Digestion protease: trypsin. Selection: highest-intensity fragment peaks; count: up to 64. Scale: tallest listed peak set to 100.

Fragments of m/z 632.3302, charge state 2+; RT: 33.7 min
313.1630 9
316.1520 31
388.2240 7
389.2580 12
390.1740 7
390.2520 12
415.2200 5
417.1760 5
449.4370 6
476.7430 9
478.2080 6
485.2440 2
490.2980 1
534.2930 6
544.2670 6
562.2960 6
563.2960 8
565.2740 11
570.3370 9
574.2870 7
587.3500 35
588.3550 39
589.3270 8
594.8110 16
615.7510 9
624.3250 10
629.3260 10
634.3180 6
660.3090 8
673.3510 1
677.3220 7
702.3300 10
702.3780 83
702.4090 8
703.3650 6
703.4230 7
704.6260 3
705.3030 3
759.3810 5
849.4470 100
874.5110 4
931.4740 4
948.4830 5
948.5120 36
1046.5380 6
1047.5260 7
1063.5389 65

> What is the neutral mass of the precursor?
From (m/z − 1.00728) × 2 we get 1262.646 Da.

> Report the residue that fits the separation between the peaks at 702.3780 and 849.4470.
Gap 147.0690: phenylalanine (F), residue mass 147.0684.

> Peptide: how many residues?
Number of residues: 11.

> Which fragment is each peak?
- y3 +LTR, 389.2580
- y4 +T, 490.2980
- y5 +P, 587.3500
- y6 +D, 702.3780
- y7 +F, 849.4470
- y8 +V, 948.5120
- y9 +D, 1063.5389
- b3 +SLD, 316.1520
- b4 +V, 415.2200
- b5 +F, 562.2960
- b6 +D, 677.3220
- y8-17, 931.4740
- b5-18, 544.2670
- a5, 534.2930

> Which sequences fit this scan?
SLDVFDPTLTR 0.99

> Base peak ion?
m/z 849.4470 is y7: the last 7 residues (FDPTLTR), charge 1+.